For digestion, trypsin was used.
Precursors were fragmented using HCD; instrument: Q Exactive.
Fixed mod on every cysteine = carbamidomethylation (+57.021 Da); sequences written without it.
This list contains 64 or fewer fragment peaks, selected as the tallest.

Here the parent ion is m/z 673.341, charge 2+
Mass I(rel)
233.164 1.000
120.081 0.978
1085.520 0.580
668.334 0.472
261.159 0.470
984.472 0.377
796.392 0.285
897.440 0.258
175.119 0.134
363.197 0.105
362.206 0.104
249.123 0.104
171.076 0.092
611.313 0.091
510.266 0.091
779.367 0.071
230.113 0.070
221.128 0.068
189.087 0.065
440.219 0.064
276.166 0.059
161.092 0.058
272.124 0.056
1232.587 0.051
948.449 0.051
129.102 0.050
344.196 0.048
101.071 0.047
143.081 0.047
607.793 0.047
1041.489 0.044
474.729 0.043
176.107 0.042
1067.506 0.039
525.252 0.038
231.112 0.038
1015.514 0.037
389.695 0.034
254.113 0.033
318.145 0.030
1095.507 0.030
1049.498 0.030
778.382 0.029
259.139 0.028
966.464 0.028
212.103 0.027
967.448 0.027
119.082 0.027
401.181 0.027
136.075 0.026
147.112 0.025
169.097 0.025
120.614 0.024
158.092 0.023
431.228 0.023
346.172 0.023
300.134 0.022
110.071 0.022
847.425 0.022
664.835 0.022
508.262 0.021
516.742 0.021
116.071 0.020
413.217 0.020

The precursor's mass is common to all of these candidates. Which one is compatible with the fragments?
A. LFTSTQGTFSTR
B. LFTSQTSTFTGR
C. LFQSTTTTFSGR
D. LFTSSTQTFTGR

Answer: A, LFTSTQGTFSTR. Count the b and y ions that match: 13 for A, 8 for B, 5 for C and 7 for D.

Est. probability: 0.99
Assigned peaks: 101.071 = Imm-Q, 120.081 = Imm-F, 158.092 = y1-NH3, 161.092 = internal TS-CO, 171.076 = internal TS-H2O, 175.119 = y1, 189.087 = internal TS, 212.103 = internal TQ-H2O, 221.128 = internal FT-CO, 230.113 = internal TQ, 231.112 = internal FT-H2O, 233.164 = a2, 249.123 = internal FT, 259.139 = y2-NH3, 261.159 = b2, 276.166 = y2, 344.196 = b3-H2O, 346.172 = y3-NH3, 362.206 = b3, 363.197 = y3, 389.695 = y7-H2O++, 431.228 = b4-H2O, 440.219 = y8-H2O++, 510.266 = y4, 607.793 = y11-H2O++, 611.313 = y5, 668.334 = y6, 778.382 = y7-H2O, 779.367 = y7-NH3, 796.392 = y7, 897.440 = y8, 967.448 = y9-NH3, 984.472 = y9, 1067.506 = y10-H2O, 1085.520 = y10, 1232.587 = y11